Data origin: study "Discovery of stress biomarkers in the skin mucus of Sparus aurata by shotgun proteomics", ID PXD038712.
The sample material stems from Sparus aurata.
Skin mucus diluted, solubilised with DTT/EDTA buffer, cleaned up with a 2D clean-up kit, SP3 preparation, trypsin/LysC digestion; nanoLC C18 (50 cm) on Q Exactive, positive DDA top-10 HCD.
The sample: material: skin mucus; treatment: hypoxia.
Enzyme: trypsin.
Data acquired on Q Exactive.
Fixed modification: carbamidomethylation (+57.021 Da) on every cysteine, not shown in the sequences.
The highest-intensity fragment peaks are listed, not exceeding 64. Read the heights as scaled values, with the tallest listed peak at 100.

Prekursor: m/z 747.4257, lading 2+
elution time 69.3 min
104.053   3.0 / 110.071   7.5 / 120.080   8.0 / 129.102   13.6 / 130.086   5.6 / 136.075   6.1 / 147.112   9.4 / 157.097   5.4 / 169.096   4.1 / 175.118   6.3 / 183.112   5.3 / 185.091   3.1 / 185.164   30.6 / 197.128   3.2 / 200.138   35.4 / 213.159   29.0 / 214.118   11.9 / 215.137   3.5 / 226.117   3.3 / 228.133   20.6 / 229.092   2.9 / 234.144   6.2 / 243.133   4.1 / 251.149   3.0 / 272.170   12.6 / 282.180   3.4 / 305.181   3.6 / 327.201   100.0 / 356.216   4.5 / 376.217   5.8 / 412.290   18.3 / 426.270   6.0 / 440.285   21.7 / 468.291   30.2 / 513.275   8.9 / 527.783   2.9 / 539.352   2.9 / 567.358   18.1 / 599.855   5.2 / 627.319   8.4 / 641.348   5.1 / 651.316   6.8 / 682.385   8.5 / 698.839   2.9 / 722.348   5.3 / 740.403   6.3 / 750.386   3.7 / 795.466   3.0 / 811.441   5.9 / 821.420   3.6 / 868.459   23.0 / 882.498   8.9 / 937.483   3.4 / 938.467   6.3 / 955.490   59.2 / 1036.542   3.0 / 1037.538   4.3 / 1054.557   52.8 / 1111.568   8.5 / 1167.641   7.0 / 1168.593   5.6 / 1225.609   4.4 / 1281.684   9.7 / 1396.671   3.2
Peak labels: Imm-H 110.071; y1-H2O 129.102; y1-NH3 130.086; y1 147.112; a2 185.164; int(NI-CO) 200.138; b2 213.159; int(NI) 228.133; y2 234.144; y3 305.181; b3 327.201; y4 376.217; a4 412.290; int(VNIV) 426.270; b4 440.285; y5 513.275; y11^2 527.783; b5 539.352; y6 627.319; y13^2 641.348; y7 740.403; y8 811.441; y9 868.459; y10-H2O 937.483; y10-NH3 938.467; y10 955.490; y11-H2O 1036.542; y11-NH3 1037.538; y11 1054.557; y12 1167.641; y13 1281.684
Leading candidate: IVNIVSGALNHAASK (99%)
Elemental formula: C65H112N20O20 | Calculated monoisotopic mass: 1492.8362 Da | Explained intensity: 71% | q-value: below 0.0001 | From protein: Serine--tRNA ligase, cytoplasmic (SARS1, A0A671UBC4) | Protein's organism: Sparus aurata | Neutral mass: 1492.837 Da | Residues the ladder does not order: I1-V2
Likely co-fragmented peptide: VGGGGGGGDSLDVPVPR, 2+, precursor 748.38. Ions: b2 157.097; y1 175.118; b3 214.118; y2 272.170; y4 468.291; y5 567.358; y6 682.385; y7 795.466; y8 882.498; y11 1111.568; y12 1168.593; y13 1225.609; y16 1396.671